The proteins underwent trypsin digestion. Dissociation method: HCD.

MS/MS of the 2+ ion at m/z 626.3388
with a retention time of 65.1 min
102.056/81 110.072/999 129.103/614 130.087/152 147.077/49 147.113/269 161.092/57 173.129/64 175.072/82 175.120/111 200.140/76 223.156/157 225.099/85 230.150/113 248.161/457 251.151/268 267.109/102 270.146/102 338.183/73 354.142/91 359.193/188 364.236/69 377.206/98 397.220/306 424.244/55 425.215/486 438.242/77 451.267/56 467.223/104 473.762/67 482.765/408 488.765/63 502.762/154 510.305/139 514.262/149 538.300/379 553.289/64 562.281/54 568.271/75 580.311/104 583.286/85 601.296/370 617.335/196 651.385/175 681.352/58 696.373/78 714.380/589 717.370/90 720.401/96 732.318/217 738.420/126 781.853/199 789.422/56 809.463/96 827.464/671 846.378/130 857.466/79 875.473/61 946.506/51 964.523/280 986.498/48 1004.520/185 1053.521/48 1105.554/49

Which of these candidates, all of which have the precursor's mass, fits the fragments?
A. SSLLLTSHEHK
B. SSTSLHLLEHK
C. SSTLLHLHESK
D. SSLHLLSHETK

D
b and y ions matched in the spectrum: 6 for A, 4 for B, 4 for C and 19 for D.

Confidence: 0.99
Ion assignments: Imm-E 102.056 | Imm-H 110.072 | y1-H2O 129.103 | y1-NH3 130.087 | a2 147.077 | y1 147.113 | b2 175.072 | internal-LH-CO 223.156 | internal-SH 225.099 | y2-H2O 230.150 | y2 248.161 | internal-LH 251.151 | internal-HE 267.109 | b3-H2O 270.146 | internal-SLH 338.183 | internal-SHE 354.142 | y3-H2O 359.193 | internal-LHL 364.236 | y3 377.206 | a4 397.220 | b4 425.215 | b8++ 438.242 | internal-SLHL 451.267 | internal-LSHE 467.223 | y8-H2O++ 473.762 | y8++ 482.765 | b9++ 502.762 | a5 510.305 | y4 514.262 | b5 538.300 | b10++ 553.289 | y5-H2O 583.286 | y5 601.296 | precursor-H2O++ 617.335 | b6 651.385 | y6-H2O 696.373 | y6 714.380 | b7-H2O 720.401 | b7 738.420 | y7 827.464 | b8-H2O 857.466 | b8 875.473 | y8-H2O 946.506 | y8 964.523 | b9 1004.520